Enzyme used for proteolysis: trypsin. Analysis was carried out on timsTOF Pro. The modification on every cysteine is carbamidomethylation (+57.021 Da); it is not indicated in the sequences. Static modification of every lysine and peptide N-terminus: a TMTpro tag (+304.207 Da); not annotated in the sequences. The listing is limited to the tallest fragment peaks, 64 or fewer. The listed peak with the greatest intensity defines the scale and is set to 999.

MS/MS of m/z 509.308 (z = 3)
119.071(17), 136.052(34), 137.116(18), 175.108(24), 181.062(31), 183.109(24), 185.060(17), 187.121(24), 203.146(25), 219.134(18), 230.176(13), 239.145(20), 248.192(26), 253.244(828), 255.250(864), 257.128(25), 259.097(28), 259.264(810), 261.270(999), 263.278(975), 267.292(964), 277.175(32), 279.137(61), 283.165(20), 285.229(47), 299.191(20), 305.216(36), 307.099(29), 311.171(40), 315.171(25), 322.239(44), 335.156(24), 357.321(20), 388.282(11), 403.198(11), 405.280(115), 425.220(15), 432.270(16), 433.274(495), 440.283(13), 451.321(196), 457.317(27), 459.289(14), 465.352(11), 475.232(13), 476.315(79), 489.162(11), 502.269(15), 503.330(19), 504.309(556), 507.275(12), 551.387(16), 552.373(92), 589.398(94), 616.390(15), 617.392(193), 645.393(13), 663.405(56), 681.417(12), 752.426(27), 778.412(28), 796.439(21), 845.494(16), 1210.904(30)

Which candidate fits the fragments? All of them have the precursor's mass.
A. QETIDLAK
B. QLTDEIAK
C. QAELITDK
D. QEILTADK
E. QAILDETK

E, peptide QAILDETK. Compare the matched b and y ions: 2 for A, 2 for B, 3 for C, 2 for D and 8 for E.

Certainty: very strong
Assignments: 305.216 [intact tag], 405.280 [a1], 433.274 [b1], 451.321 [y1], 476.315 [a2], 504.309 [b2], 552.373 [y2], 589.398 [a3], 617.392 [b3], 663.405 [y3-H2O], 681.417 [y3], 778.412 [y4-H2O], 796.439 [y4], 845.494 [b5]